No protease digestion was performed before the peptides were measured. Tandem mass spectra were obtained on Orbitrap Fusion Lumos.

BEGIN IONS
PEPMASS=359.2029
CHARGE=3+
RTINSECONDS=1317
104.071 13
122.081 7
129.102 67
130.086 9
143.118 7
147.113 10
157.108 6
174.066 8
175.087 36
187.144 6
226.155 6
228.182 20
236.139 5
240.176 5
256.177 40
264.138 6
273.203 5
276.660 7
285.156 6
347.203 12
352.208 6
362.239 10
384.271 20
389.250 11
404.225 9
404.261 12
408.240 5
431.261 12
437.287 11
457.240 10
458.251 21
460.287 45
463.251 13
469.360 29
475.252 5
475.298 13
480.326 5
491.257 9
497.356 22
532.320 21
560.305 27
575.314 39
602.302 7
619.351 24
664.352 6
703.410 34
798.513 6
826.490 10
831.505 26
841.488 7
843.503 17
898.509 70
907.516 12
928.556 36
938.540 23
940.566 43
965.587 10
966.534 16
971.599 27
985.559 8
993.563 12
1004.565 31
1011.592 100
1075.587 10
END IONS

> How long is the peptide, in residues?
9 residues long.

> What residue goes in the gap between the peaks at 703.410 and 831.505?
That is a gap of 128.095, so it matches lysine (K) (residue mass 128.095).

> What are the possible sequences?
M[+15.9949]PKKDARTL
Certainty: very high, 99%
Alternatives: n/a

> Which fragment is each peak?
{"352.208": "y6^2", "389.250": "y3", "437.287": "b4-CH4SO", "460.287": "y4", "575.314": "y5", "703.410": "y6", "831.505": "y7", "928.556": "y8", "1075.587": "p"}

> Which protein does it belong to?
General transcription factor IIE subunit 1 (GTF2E1, P29083), residues 168 to 176.

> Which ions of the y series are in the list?
y3, y4, y5, y6, y7 and y8.

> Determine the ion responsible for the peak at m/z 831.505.
Peak at m/z 831.505, assigned y7: the last 7 residues (KKDARTL), charge 1+.